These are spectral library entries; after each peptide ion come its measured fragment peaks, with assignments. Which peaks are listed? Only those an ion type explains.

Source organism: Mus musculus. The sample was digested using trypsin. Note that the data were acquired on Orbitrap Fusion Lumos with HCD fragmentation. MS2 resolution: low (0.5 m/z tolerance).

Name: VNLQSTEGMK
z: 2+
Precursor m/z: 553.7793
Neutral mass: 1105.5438
m/e	norm. int.	Ion
129.13	62	y(1)-H2O
147.09	59	y(1)
197.20	29	b(2)-NH3
214.15	85	b(2)
327.22	28	b(3)
335.27	28	y(3)
464.33	22	y(4)
565.15	28	y(5)
652.32	100	y(6)
653.37	24	y(6) 13C
755.33	23	b(7)-NH3
780.35	63	y(7)
781.34	29	y(7) 13C
893.46	69	y(8)
894.38	24	y(8) 13C
1007.53	28	y(9)
END
Confidence in the match: 0.99

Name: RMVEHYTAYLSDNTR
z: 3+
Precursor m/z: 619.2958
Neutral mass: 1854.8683
m/e	norm. int.	Ion
175.11	30	y(1)
327.31	97	b(5)++
359.16	22	a(3)
390.26	35	y(3)
408.86	26	b(6)++
450.42	86	b(7)-H2O++
459.33	68	b(7)++
485.87	55	b(8)-H2O++
494.99	54	b(8)++
516.30	85	b(4)
517.32	18	b(4) 13C
567.31	14	b(9)-H2O++ or y(14)+++
576.37	38	b(9)++
592.37	67	y(5)
593.31	17	y(5) 13C
613.56	24	p-H2O+++
653.34	100	b(5)
654.29	27	b(5) 13C
705.36	69	y(6)
706.27	28	y(6) 13C
868.41	67	y(7)
869.44	24	y(7) 13C
939.44	65	y(8)
940.48	33	y(8) 13C
988.54	15	b(8)
1040.48	71	y(9)
1041.47	26	y(9) 13C
1203.54	15	y(10)
END
Confidence in the match: 0.99

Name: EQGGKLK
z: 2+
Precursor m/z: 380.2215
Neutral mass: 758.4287
m/e	norm. int.	Ion
86.09	58	immonium L/I
102.13	12	a(1)
129.13	100	y(1)-H2O
147.16	30	y(1)
240.19	23	b(2)-H2O
258.12	5	b(2)
260.19	6	y(2)
298.22	5	b(3)-NH3
315.91	18	y(6)++
354.21	6	b(4)-H2O
371.36	68	p-H2O++
388.31	16	y(3)
389.29	5	y(3) 13C
482.24	6	b(5)-H2O
595.41	7	b(6)-H2O
END
Confidence in the match: 0.95

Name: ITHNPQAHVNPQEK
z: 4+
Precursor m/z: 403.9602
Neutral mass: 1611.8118
m/e	norm. int.	Ion
147.21	41	y(1)
258.17	28	y(2)-H2O
276.16	29	y(2)
308.27	16	y(5)++ or y(8)+++
324.12	17	a(3)
352.19	18	b(3)
426.40	30	y(7)++
450.49	18	b(8)++
466.25	28	b(4)
467.20	31	y(12)+++
501.27	100	y(4)
502.24	23	y(4) 13C
574.49	54	y(10)++
615.34	42	y(5)
631.36	27	y(11)++
714.40	34	y(6)
851.41	17	y(7)
922.50	21	y(8)
END
Confidence in the match: 0.99